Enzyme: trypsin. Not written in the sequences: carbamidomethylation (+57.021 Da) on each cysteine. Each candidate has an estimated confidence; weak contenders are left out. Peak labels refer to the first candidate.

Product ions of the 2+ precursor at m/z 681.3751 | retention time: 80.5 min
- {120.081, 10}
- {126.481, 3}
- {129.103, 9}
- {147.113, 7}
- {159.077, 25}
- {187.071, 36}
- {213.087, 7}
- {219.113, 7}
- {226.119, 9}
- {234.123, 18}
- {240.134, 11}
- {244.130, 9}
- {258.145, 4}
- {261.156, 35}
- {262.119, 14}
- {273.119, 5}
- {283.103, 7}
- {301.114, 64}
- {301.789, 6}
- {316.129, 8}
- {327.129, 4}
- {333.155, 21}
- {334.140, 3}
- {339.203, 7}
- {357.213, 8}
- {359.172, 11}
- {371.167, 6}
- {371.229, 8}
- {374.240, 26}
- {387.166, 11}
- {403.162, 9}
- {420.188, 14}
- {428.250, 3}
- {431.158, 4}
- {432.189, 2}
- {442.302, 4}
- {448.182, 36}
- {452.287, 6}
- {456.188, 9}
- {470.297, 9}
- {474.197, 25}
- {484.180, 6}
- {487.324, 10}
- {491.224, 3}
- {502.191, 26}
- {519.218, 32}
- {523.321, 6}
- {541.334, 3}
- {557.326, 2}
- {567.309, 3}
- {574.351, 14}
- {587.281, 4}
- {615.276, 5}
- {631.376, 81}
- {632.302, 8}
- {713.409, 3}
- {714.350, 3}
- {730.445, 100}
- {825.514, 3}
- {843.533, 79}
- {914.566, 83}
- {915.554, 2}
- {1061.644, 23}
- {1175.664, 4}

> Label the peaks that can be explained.
120.081: Imm-F
129.103: y_1-H2O+
147.113: y_1+
159.077: a_2+
187.071: b_2+
219.113: internal FA
234.123: internal NF-CO
240.134: internal GSL-H2O
244.130: y_2-NH3+
258.145: internal GSL
261.156: y_2+
262.119: internal NF
273.119: a_3+
283.103: b_3-H2O+
301.114: b_3+
333.155: internal ANF
357.213: y_3-NH3+
371.229: internal GSLL
374.240: y_3+
420.188: a_4+
428.250: internal SLLN
431.158: b_4-NH3+
448.182: b_4+
470.297: y_4-NH3+
487.324: y_4+
491.224: a_5+
502.191: b_5-NH3+
519.218: b_5+
557.326: y_5-NH3+
574.351: y_5+
615.276: b_6-NH3+
631.376: y_6+
632.302: b_6+
714.350: b_7-NH3+
730.445: y_7+
825.514: y_8-H2O+
843.533: y_8+
914.566: y_9+
1061.644: y_10+

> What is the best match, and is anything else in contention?
DANFAIVGSLLNK
Reliability: 99%

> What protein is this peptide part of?
Uncharacterized protein (SMACR_04617, A0A8S9A4F5), residues 315 to 327.

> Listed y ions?
y1, y2, y3, y4, y5, y6, y7, y8, y9 and y10.

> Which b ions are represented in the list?
b2, b3, b4, b5 and b6.

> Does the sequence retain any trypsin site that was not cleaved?
There are none.